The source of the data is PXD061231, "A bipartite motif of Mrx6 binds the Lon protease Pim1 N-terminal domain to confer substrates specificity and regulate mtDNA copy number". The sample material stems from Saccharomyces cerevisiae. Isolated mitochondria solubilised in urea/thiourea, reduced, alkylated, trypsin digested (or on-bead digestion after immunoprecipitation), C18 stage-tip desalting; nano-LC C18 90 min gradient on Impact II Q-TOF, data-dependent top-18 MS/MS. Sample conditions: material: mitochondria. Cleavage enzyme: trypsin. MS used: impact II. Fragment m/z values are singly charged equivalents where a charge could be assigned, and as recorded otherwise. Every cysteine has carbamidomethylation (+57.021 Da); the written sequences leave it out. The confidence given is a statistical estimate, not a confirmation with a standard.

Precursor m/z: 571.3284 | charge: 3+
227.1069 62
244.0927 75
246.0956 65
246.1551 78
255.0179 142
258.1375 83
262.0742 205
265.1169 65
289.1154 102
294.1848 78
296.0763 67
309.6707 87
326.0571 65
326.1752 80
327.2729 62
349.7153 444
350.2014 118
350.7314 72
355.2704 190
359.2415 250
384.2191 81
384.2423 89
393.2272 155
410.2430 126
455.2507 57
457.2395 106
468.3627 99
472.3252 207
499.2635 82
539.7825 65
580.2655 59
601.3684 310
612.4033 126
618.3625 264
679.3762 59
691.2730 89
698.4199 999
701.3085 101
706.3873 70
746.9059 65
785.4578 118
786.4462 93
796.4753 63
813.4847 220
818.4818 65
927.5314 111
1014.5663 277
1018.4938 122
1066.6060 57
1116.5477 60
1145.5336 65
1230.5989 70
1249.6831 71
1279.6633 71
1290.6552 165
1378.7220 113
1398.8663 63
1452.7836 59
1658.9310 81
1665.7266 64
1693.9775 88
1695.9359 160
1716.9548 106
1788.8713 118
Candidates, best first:
  KIILGSNSNSPELIAR 0.99
Modified residues: none; Calculated mass: 1710.9628 Da; Mass error: +0.3 ppm; Share of listed intensity explained: 49%; Source protein: Required for respiratory growth protein 9, mitochondrial (RRG9, P40156); Residues: 166-181; Protein's organism: Saccharomyces cerevisiae; Precursor neutral mass: 1710.963 Da
Assigned peaks: 246.1551 y2; 289.1154 internal SNS; 327.2729 a3; 349.7153 y6²⁺; 355.2704 b3; 359.2415 y3; 384.2191 y7-H2O²⁺; 393.2272 y7²⁺; 468.3627 b4; 472.3252 y4; 499.2635 b10-NH3²⁺; 601.3684 y5; 612.4033 b6; 698.4199 y6; 785.4578 y7; 813.4847 b8; 927.5314 b9; 1014.5663 b10; 1452.7836 y14-H2O